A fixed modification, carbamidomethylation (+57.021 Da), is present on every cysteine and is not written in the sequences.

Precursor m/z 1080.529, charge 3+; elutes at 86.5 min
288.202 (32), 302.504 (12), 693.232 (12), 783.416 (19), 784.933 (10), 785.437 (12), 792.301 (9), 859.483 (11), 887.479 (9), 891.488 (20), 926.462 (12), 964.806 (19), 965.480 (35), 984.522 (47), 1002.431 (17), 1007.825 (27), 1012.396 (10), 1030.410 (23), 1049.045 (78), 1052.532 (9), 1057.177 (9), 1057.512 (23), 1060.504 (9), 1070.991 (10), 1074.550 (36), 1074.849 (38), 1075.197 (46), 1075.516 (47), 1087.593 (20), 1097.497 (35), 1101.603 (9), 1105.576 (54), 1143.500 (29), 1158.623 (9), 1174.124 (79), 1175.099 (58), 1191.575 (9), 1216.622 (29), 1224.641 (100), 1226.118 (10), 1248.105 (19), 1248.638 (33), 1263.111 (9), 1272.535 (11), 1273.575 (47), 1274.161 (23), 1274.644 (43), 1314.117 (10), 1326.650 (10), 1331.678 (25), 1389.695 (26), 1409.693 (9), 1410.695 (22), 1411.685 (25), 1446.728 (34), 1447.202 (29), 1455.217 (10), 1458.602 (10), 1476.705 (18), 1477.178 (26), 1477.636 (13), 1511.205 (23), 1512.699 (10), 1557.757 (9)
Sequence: AFEDDDVTHIEGEVNPVRDLEIISEELR - secure
Modifications: none | Calculated monoisotopic mass: 3238.5630 Da | Share of listed intensity explained: 49% | Bonds covered: 15 of 27 | Protein: Obg-like ATPase 1 (A0A7M7LS78) | Measured neutral mass: 3238.565 Da | Stretches of unproven order: A1-F2, G12-E13, V14-N15, P16-R18, L20-E21, I22-E26, L27-R28
Assignments:
288.202 32 y2
302.504 12 unknown
693.232 12 b6
783.416 19 unknown
784.933 10 y13^2+
785.437 12 y13^2+ isotope
792.301 9 b7
859.483 11 y7
887.479 9 unknown
891.488 20 y15^2+
926.462 12 unknown
964.806 19 y25^3+
965.480 35 unknown
984.522 47 y17^2+
1002.431 17 unknown
1007.825 27 y26^3+
1012.396 10 b9-H2O
1030.410 23 b9
1049.045 78 y18^2+
1052.532 9 unknown
1057.177 9 unknown
1057.512 23 unknown
1060.504 9 unknown
1070.991 10 unknown
1074.550 36 unknown
1074.849 38 parent-NH3^3+
1075.197 46 unknown
1075.516 47 unknown
1087.593 20 unknown
1097.497 35 unknown
1101.603 9 y9
1105.576 54 y19^2+
1143.500 29 b10
1158.623 9 unknown
1174.124 79 y20^2+
1175.099 58 unknown
1191.575 9 unknown
1216.622 29 y10
1224.641 100 y21^2+
1226.118 10 unknown
1248.105 19 unknown
1248.638 33 unknown
1263.111 9 unknown
1272.535 11 b11
1273.575 47 unknown
1274.161 23 y22^2+
1274.644 43 unknown
1314.117 10 unknown
1326.650 10 unknown
1331.678 25 y23^2+
1389.695 26 unknown
1409.693 9 unknown
1410.695 22 unknown
1411.685 25 unknown
1446.728 34 y25^2+
1447.202 29 unknown
1455.217 10 unknown
1458.602 10 b13
1476.705 18 b26^2+
1477.178 26 unknown
1477.636 13 unknown
1511.205 23 unknown
1512.699 10 unknown
1557.757 9 unknown

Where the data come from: Sample organism: Nasonia vitripennis. enzyme=trypsin. The instrument used was Q Exactive HF.